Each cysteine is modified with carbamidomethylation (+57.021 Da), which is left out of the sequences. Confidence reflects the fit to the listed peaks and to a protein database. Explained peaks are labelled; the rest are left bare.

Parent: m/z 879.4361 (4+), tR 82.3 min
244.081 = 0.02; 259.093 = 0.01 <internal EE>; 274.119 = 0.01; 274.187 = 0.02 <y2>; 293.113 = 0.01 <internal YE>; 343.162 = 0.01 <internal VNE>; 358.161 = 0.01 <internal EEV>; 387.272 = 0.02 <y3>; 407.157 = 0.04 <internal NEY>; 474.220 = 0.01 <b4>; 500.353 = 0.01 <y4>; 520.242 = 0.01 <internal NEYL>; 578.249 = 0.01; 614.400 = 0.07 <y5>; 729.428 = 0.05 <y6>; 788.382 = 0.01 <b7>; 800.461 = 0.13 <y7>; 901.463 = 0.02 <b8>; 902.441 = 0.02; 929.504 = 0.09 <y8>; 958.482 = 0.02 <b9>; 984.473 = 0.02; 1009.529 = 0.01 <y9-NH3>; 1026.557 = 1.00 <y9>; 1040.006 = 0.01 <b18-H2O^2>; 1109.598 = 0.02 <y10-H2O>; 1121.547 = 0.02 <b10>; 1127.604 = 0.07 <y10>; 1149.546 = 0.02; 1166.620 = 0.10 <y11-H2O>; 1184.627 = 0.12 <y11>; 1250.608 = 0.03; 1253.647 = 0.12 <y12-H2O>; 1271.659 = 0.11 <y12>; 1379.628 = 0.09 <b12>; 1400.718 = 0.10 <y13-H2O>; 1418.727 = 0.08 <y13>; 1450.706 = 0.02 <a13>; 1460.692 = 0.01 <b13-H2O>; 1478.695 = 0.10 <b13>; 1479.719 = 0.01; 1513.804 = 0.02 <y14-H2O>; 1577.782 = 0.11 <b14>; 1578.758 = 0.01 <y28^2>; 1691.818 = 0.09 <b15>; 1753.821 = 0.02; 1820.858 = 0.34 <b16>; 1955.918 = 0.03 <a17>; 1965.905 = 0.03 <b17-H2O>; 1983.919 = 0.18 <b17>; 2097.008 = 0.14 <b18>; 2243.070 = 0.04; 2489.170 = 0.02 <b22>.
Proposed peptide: TEKDGKELGYEEVVNEYLFSGTPEADNLLVR
ID confidence: near certain
PTMs: none
Molecular formula: C155H240N38O55
Intensity explained: 95%
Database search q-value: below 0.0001
Protein match: HypA protein (SMACR_02639, A0A8S9A2Q6)
Position in protein: 202-232
Organism: Sordaria macrospora
Precursor neutral mass: 3513.715 Da
Residues the ladder does not order: T1-K3, G5-E7, V30-R31

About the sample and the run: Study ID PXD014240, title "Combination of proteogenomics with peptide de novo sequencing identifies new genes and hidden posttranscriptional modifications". The sample was obtained from Sordaria macrospora. Sample details: strain: R19027 (wild type); genotype: wild type; genome: PRJNA391581; material: mycelium; time: 7 days; medium: BMM liquid medium; method: trypsin digestion, pH 8. The proteins had been digested by trypsin.